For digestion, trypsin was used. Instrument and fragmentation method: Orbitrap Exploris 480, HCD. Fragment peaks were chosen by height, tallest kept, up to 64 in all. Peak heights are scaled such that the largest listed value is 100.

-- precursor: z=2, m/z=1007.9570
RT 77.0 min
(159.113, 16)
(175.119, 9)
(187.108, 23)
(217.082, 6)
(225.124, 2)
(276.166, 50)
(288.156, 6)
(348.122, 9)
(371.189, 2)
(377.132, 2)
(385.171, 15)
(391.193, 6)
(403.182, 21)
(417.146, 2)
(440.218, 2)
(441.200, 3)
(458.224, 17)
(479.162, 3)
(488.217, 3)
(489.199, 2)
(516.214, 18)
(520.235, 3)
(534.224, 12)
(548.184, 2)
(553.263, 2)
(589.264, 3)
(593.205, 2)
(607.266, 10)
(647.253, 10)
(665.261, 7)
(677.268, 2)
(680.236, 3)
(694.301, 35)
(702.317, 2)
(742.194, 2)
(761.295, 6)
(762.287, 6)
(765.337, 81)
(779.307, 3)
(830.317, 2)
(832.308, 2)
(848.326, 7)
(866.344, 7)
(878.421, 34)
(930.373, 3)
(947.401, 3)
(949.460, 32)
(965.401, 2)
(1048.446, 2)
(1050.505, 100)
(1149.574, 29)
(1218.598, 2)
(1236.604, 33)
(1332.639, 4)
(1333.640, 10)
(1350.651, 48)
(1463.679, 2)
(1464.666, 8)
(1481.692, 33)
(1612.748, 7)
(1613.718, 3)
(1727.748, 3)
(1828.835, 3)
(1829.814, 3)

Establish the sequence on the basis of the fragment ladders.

The uncharged mass of the precursor at m/z 1007.9570 (2+) is 2013.899 Da.

y ions in order from the C-terminus, measured from water plus a proton (19.018):
y1 175.119: +156.101 = R
y2 276.166: +101.047 = T
y3 391.193: +115.027 = D
y4 520.235: +129.042 = E
y5 607.266: +87.031 = S
y6 694.301: +87.035 = S
y7 765.337: +71.036 = A
y8 878.421: +113.084 = L/I
y9 949.460: +71.039 = A
y10 1050.505: +101.045 = T
y11 1149.574: +99.069 = V
y12 1236.604: +87.030 = S
y13 1350.651: +114.047 = N
y14 1481.692: +131.041 = M
y16 1727.748: +246.056 = maybe D + M; order not shown
Last y ion to MH+: 287.16 = maybe M + R; order not shown

b series, N-terminal residue first, counted from a proton (1.007):
b2 187.108: +186.101 = maybe S + V; order not shown
b3 288.156: +101.048 = T
b4 403.182: +115.026 = D
b5 534.224: +131.042 = M
b6 665.261: +131.037 = M
b7 779.307: +114.046 = N
b8 866.344: +87.037 = S
b9 965.401: +99.057 = V

Combined: [186.101 Da]TDMMNSVTALASSEDTR. These steps give only the mass of each gap. I and L are not distinguished.

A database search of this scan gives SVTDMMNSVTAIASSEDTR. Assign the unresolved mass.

186.101: SV, 186.100 by calculation
Total: 2013.898 Da calculated, 2013.899 Da from the precursor.

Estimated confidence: very strong
Fragment ions: 159.113 (a2), 175.119 (y1), 187.108 (b2), 217.082 (internal TD), 276.166 (y2), 288.156 (b3), 348.122 (internal TDM), 377.132 (internal MMN), 385.171 (b4-H2O), 391.193 (y3), 403.182 (b4), 479.162 (internal TDMM), 516.214 (b5-H2O), 520.235 (y4), 534.224 (b5), 607.266 (y5), 647.253 (b6-H2O), 665.261 (b6), 677.268 (y6-NH3), 694.301 (y6), 761.295 (b7-H2O), 762.287 (b7-NH3), 765.337 (y7), 779.307 (b7), 848.326 (b8-H2O), 866.344 (b8), 878.421 (y8), 947.401 (b9-H2O), 949.460 (y9), 965.401 (b9), 1048.446 (b10-H2O), 1050.505 (y10), 1149.574 (y11), 1218.598 (y12-H2O), 1236.604 (y12), 1332.639 (y13-H2O), 1350.651 (y13), 1463.679 (y14-H2O), 1464.666 (y14-NH3), 1481.692 (y14), 1727.748 (y16)